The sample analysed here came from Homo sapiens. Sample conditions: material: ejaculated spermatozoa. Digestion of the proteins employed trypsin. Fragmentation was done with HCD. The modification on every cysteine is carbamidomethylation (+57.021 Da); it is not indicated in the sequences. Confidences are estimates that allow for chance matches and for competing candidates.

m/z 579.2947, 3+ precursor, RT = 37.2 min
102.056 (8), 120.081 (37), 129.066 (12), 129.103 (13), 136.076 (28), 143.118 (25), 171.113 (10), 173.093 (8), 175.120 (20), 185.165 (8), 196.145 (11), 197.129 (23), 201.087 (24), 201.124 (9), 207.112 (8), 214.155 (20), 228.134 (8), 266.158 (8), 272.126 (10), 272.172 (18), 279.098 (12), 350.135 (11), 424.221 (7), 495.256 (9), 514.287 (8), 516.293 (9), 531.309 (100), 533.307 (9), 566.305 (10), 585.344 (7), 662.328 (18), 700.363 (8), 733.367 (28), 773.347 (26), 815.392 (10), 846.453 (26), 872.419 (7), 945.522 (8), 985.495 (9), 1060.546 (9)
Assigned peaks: 175.120 y1 +R | 531.309 y4 +PMK | 266.158 y4 2+ | 733.367 y6 +SD | 846.453 y7 +L | 945.522 y8 +V | 1060.546 y9 +D | 514.287 y4-NH3 | 424.221 b4-H2O | 495.256 b5-H2O | 773.347 b7-H2O | 872.419 b8-H2O | 985.495 b9-H2O | 214.155 a2 | 173.093 int(AE-CO) | 201.087 int(AE) | 201.124 int(LS) | 272.126 int(AEA) | 279.098 int(YD) | 350.135 int(AYD) | 102.056 imm(E) | 136.076 imm(Y)
Top candidate: QIAEAYDVLSDPMKR
Probability correct: 90%
PTMs: none
Formula: C75H122N20O25S
Monoisotopic mass: 1734.8611 Da
Precursor mass error: +0.7 ppm
Bonds covered: 6 of 14
From protein: DnaJ homolog subfamily B member 13 (DNAJB13, P59910)
Organism: Homo sapiens
Neutral mass: 1734.862 Da
Order not fixed by the main ion series: Q1-Y6, S10-D11, P12-K14